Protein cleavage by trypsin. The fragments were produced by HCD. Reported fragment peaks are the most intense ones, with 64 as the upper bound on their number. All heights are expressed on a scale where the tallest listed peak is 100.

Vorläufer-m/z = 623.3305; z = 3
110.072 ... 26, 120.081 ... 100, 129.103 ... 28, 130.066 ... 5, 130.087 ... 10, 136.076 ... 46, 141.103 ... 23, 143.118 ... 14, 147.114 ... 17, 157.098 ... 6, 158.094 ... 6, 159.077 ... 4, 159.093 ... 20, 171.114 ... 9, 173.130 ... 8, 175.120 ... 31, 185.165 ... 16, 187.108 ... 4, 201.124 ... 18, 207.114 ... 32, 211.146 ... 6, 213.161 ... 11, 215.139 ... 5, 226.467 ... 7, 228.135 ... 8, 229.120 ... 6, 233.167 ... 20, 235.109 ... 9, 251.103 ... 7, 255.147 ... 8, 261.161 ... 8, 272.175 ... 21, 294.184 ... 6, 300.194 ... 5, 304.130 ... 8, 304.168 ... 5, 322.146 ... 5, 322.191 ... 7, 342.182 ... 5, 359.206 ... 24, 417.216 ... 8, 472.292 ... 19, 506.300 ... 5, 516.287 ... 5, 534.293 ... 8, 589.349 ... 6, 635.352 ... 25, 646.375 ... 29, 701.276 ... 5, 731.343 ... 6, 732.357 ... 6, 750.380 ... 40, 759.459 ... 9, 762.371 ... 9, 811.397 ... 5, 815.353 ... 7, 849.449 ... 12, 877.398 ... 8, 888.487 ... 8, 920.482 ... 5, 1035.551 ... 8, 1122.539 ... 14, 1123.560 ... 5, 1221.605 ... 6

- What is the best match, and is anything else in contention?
  SFSLVIVSDAVDYLSPR - 0.99

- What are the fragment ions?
  - y1, 175.120
- y2, 272.175
- y3, 359.206
- y4, 472.292
- y5, 635.352
- y6, 750.380
- y7, 849.449
- y8, 920.482
- y10, 1122.539
- y11, 1221.605
- b2, 235.109
- b3, 322.146
- b5, 534.293
- y1-NH3, 158.094
- y2-NH3, 255.147
- y3-NH3, 342.182
- y4-NH3++, 228.135
- y6-H2O, 732.357
- b3-H2O, 304.130
- b4-H2O, 417.216
- b5-H2O, 516.287
- a2, 207.114
- a5, 506.300
- int(AV-CO), 143.118
- int(AV), 171.114
- int(SL-CO), 173.130
- int(LV-CO), 185.165
- int(VS), 187.108
- int(SL), 201.124
- int(LV), 213.161
- int(SLV), 300.194
- imm. F, 120.081
- imm. Y, 136.076

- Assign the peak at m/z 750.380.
  m/z 750.380 is identified as y6, representing the last 6 residues (DYLSPR), charge 1+.

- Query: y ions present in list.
  y1, y2, y3, y4, y5, y6, y7, y8, y10 and y11.